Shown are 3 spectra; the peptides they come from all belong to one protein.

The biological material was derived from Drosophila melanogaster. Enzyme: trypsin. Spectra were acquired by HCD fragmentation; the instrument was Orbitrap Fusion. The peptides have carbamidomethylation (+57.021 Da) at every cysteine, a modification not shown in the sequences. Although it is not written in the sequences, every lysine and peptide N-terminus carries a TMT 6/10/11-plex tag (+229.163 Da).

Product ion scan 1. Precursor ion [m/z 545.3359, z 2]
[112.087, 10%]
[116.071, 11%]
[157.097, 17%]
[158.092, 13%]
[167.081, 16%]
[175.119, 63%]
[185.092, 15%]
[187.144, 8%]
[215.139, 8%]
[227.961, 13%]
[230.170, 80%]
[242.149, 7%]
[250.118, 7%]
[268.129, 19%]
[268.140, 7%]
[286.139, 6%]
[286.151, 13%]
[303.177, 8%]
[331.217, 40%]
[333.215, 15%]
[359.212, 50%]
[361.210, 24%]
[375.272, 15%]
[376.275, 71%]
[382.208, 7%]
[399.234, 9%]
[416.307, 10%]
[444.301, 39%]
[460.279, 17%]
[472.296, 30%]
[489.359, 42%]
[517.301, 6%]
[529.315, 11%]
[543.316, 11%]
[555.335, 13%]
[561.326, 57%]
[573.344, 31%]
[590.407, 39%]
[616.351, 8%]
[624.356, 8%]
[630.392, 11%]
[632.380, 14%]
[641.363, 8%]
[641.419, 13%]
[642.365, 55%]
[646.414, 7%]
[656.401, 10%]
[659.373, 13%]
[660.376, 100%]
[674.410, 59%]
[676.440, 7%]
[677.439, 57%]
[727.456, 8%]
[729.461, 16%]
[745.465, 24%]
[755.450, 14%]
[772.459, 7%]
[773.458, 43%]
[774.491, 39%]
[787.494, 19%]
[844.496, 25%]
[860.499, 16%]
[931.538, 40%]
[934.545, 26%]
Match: MVTLLQR (confidence 0.99)
Ions assigned: [(175.119, "y1+"), (303.177, "y2+"), (630.392, "y5+"), (729.461, "y6+"), (361.210, "b1+"), (460.279, "b2+"), (561.326, "b3+"), (674.410, "b4+"), (787.494, "b5+"), (158.092, "y1-NH3+"), (286.151, "y2-NH3+"), (399.234, "y3-NH3+"), (543.316, "b3-H2O+"), (656.401, "b4-H2O+"), (333.215, "a1+"), (646.414, "a4+"), (112.087, "immonium R-NH3"), (230.170, "intact tag")]

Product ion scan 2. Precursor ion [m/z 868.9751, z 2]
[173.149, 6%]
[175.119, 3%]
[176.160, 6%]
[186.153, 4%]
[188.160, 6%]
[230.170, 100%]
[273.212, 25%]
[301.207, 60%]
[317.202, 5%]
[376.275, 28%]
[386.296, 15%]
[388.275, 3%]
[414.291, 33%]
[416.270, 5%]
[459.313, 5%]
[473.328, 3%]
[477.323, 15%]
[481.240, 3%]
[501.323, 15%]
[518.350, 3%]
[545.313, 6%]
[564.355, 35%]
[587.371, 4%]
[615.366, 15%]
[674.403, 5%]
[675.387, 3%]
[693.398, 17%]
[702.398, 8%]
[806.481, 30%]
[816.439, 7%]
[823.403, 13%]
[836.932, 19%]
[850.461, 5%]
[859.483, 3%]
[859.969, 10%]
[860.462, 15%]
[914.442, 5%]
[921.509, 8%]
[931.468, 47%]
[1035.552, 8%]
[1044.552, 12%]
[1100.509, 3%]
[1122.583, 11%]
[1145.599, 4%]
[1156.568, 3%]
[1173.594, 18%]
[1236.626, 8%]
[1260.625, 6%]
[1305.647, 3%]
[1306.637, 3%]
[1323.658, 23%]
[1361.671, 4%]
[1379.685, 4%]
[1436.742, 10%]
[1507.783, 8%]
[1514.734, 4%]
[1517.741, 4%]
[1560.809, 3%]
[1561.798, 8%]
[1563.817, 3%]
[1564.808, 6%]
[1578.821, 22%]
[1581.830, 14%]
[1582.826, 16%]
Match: AISNSNDLESTK (confidence 0.99)
Ions assigned: [(376.275, "y1+"), (477.323, "y2+"), (564.355, "y3+"), (693.398, "y4+"), (806.481, "y5+"), (921.509, "y6+"), (1035.552, "y7+"), (1122.583, "y8+"), (1236.626, "y9+"), (1323.658, "y10+"), (1436.742, "y11+"), (301.207, "b1+"), (414.291, "b2+"), (501.323, "b3+"), (615.366, "b4+"), (702.398, "b5+"), (816.439, "b6+"), (931.468, "b7+"), (1044.552, "b8+"), (1173.594, "b9+"), (1260.625, "b10+"), (1361.671, "b11+"), (459.313, "y2-H2O+"), (675.387, "y4-H2O+"), (1305.647, "y10-H2O+"), (1306.637, "y10-NH3+"), (914.442, "b7-NH3+"), (1156.568, "b9-NH3+"), (273.212, "a1+"), (386.296, "a2+"), (473.328, "a3+"), (587.371, "a4+"), (674.403, "a5+"), (1145.599, "a9+"), (859.969, "prec-H2O++"), (860.462, "prec-NH3++"), (230.170, "intact tag")]

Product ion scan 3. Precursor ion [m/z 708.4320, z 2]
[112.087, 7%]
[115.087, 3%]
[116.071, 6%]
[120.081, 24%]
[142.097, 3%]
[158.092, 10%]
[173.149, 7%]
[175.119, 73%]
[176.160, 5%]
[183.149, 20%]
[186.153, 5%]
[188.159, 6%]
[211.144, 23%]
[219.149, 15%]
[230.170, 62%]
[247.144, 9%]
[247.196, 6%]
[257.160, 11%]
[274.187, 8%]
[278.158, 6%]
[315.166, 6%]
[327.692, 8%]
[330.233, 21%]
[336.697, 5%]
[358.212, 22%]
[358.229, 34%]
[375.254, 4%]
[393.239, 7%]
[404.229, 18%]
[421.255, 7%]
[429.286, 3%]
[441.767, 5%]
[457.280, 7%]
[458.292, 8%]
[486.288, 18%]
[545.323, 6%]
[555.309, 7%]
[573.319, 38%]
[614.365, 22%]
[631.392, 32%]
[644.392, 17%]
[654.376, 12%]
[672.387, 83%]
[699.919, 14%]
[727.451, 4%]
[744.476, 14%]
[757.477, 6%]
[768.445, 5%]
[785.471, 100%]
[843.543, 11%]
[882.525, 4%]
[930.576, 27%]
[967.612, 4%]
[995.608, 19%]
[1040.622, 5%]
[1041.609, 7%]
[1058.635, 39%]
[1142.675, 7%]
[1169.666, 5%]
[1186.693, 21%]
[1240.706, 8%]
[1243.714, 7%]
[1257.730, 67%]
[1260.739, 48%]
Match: QQSVIPIFVR (confidence 0.99)
Ions assigned: [(175.119, "y1+"), (274.187, "y2+"), (421.255, "y3+"), (631.392, "y5+"), (744.476, "y6+"), (843.543, "y7+"), (930.576, "y8+"), (1058.635, "y9+"), (358.229, "b1+"), (486.288, "b2+"), (573.319, "b3+"), (672.387, "b4+"), (785.471, "b5+"), (882.525, "b6+"), (995.608, "b7+"), (1142.675, "b8+"), (158.092, "y1-NH3+"), (257.160, "y2-NH3+"), (404.229, "y3-NH3+"), (614.365, "y5-NH3+"), (727.451, "y6-NH3+"), (457.280, "y8-NH3++"), (1040.622, "y9-H2O+"), (1041.609, "y9-NH3+"), (555.309, "b3-H2O+"), (654.376, "b4-H2O+"), (768.445, "b5-NH3+"), (330.233, "a1+"), (458.292, "a2+"), (545.323, "a3+"), (644.392, "a4+"), (757.477, "a5+"), (967.612, "a7+"), (699.919, "prec-NH3++"), (183.149, "internal-IP-CO"), (211.144, "internal-IP"), (219.149, "internal-FV-CO"), (247.144, "internal-FV"), (315.166, "internal-QSV"), (358.212, "internal-PIF"), (112.087, "immonium R-NH3"), (120.081, "immonium F"), (230.170, "intact tag")]

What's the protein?
Armadillo segment polarity protein (arm, P18824).

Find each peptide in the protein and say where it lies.
AISNSNDLESTK (209-220), MVTLLQR (290-296), QQSVIPIFVR (605-614).

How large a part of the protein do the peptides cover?
Covered: 29 of 843 residues = 3%.